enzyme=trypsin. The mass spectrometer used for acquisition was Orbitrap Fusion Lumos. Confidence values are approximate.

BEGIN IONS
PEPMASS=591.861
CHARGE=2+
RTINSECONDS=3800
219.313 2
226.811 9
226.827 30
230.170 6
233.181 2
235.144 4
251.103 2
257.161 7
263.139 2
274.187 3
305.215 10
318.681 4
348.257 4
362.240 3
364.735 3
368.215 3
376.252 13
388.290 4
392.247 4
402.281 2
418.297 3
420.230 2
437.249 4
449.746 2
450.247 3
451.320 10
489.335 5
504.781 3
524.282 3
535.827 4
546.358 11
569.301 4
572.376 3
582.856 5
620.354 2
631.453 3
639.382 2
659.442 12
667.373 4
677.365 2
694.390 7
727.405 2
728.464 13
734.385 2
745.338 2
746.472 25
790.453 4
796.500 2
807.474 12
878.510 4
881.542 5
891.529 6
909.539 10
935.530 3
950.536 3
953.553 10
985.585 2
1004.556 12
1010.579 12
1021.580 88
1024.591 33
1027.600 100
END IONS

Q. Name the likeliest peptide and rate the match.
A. {"[TMTpro]-ALGLSYVR": "almost certain"}

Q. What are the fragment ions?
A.
- 257.161: y2-NH3
- 274.187: y2
- 305.215: cleaved tag
- 348.257: a1
- 376.252: b1
- 420.230: y3-NH3
- 437.249: y3
- 489.335: b2
- 524.282: y4
- 546.358: b3
- 582.856: precursor-H2O++
- 659.442: b4
- 677.365: y6-NH3
- 694.390: y6
- 728.464: b5-H2O
- 746.472: b5
- 790.453: y7-NH3
- 807.474: y7
- 881.542: a6
- 891.529: b6-H2O
- 909.539: b6

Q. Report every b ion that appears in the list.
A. b1, b2, b3, b4, b5 and b6.

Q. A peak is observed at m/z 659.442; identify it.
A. m/z 659.442 represents b4, namely the first 4 residues (ALGL), charge 1+.

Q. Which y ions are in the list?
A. y2, y3, y4, y6 and y7.

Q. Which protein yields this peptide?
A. 3-deoxy-D-manno-octulosonic acid transferase (kdtA, Q6MKM1), residues 290 to 297.